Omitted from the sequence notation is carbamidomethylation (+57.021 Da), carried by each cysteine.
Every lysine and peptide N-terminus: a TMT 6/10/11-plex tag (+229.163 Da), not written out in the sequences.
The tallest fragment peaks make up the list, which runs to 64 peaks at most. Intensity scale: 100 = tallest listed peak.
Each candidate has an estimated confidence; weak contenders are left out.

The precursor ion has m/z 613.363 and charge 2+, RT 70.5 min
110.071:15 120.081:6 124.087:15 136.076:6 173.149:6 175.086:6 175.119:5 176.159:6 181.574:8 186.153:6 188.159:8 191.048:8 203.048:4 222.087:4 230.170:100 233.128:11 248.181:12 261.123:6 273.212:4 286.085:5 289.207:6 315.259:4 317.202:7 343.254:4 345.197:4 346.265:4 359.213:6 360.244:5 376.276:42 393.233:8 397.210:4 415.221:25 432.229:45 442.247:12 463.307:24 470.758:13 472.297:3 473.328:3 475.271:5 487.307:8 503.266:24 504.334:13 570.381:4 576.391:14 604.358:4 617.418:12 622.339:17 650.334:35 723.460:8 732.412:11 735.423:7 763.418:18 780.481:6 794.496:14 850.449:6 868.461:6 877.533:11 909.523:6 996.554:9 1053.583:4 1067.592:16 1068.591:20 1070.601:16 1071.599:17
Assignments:
376.276 → y1 +K
463.307 → y2 +S
576.391 → y3 +L
723.460 → y4 +F
794.496 → y5 +A
909.523 → y6 +D
317.202 → b1 +S
432.229 → b2 +D
503.266 → b3 +A
650.334 → b4 +F
763.418 → b5 +L
850.449 → b6 +S
289.207 → a1
475.271 → a3
622.339 → a4
735.423 → a5
604.358 → precursor-H2O^2+
120.081 → imm F
230.170 → whole tag
Top candidate: SDAFLSK
Certainty: 0.99
Not ruled out: none in contention
Modifications: only the fixed ones
Elemental formula: C50[13C]8H94N10[15N]2O16
Theoretical neutral mass: 1224.7120 Da
Matched intensity: 50%
Backbone bonds with an ion: 6 of 6
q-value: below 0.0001
Protein match: DmX-like protein 2 (Dmxl2, Q8BPN8)
Position in protein: 1152-1158
Protein's organism: Mus musculus
Precursor neutral mass: 1224.711 Da
Residues the ladder does not order: none

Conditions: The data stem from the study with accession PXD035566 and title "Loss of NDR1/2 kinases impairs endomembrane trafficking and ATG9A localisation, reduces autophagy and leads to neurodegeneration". Taxon: Mus musculus. Sample details: strain: C57BL/6J background; material: hippocampus; time: postnatal day 20; extract: total proteome (phospho-enrichment flow-through), high-pH reversed-phase fraction; tmt mix: 5 control and 5 Ndr1/2 double knockout hippocampi; fraction: high-pH fraction 4. Proteins were proteolysed with trypsin. Spectra were acquired by HCD fragmentation; the instrument was Orbitrap Eclipse.